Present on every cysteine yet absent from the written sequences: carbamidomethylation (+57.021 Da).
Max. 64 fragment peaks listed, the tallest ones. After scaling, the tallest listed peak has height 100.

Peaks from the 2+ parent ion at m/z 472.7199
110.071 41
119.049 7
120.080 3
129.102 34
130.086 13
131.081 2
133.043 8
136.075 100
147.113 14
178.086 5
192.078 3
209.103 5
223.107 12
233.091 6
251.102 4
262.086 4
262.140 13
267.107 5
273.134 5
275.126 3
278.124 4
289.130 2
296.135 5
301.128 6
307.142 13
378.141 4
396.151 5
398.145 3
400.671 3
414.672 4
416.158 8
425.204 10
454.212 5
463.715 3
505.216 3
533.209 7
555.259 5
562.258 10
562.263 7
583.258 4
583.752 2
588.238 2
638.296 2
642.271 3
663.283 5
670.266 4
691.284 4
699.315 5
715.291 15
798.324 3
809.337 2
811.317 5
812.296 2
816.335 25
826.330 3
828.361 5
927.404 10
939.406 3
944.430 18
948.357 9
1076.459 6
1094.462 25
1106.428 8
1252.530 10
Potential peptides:
  KTCTFCK	high, 99%
Chemical formula: C39H65N11O12S2 | Mass error: -0.3 ppm | Matched intensity: 28% | Bond coverage: 6 of 6 | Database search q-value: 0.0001 | Neutral mass: 943.425 Da | Residues the ladder does not order: none
Explained peaks:
* 147.11 = y1
* 307.14 = y2
* 454.21 = y3
* 555.26 = y4
* 715.29 = y5
* 816.34 = y6
* 638.30 = b5
* 798.32 = b6
* 129.10 = y1-H2O
* 130.09 = y1-NH3
* 289.13 = y2-H2O
* 463.72 = p-H2O++
* 944.43 = p
* 120.08 = immonium F
* 133.04 = immonium C(cam)

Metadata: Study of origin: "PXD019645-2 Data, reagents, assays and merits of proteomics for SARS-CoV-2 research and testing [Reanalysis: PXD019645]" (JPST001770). Proteolytic enzyme: trypsin. Instrument = Orbitrap Fusion Lumos.